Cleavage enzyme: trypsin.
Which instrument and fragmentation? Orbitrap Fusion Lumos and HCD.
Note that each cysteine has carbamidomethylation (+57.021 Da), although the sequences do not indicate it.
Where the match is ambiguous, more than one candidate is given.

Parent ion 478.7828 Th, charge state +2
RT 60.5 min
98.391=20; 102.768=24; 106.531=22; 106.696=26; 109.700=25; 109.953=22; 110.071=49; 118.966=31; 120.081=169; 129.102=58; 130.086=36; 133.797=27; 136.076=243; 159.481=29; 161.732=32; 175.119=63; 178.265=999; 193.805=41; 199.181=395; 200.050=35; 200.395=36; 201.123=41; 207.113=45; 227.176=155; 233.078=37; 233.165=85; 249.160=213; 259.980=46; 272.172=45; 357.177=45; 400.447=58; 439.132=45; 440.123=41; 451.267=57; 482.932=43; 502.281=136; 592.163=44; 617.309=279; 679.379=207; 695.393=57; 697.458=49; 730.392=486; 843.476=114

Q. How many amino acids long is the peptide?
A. 8 residues in total.

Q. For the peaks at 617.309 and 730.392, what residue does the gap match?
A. The distance between the peaks is 113.083, which fits the residue mass of leucine or isoleucine (L/I), 113.084.

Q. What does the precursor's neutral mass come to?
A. 955.551 Da, the result of (m/z minus 1.00728) times 2.

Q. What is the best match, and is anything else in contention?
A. LLIDMVPR, probability 99%

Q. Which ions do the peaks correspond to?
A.
ion	m/z
y6	730.39
a2	199.18
y5	617.31
b2	227.18
y4	502.28
y7	843.48
y1	175.12
y2	272.17

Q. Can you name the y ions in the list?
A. y1, y2, y4, y5, y6 and y7.

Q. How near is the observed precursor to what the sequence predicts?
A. The error is -1.5 ppm, given a calculated m/z of 478.7835.